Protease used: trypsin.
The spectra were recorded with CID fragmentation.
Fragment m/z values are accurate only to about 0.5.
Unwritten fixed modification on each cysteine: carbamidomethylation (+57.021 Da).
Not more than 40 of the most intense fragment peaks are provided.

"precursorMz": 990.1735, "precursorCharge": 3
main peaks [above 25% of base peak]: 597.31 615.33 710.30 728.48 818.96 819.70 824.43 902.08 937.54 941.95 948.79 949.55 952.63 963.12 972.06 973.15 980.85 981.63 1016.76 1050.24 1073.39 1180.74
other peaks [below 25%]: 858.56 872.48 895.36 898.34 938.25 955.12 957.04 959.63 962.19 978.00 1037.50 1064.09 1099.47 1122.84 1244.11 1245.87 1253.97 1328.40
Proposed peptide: IADYFDVIAGTSTGALVTSMLAAPGENKR
Confidence: strong, 85%
Also possible: LADYFDVIAGTSTGGLVTAMLTAPNKEGR, very weak, 5%
The evidence is split between these peptides.
Modified residues: none
Calculated mass: 2967.5012 Da
Precursor mass error: -0.8 ppm
Explained intensity: 40%
Bonds covered: 11 of 28
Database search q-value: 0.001
Observed mass: 2967.499 Da
Annotation under the best match:
824.43,b7+
858.56,y17++
898.34,b18++
902.08,y18++
937.54,b8+
941.95,b19++
952.63,y19++
980.85,y20++
1016.76,y21++
1037.50,a10+
1064.09,b21++ or y22-H2O++
1073.39,y22++
1099.47,b22++
1122.84,y23++
1253.97,y25++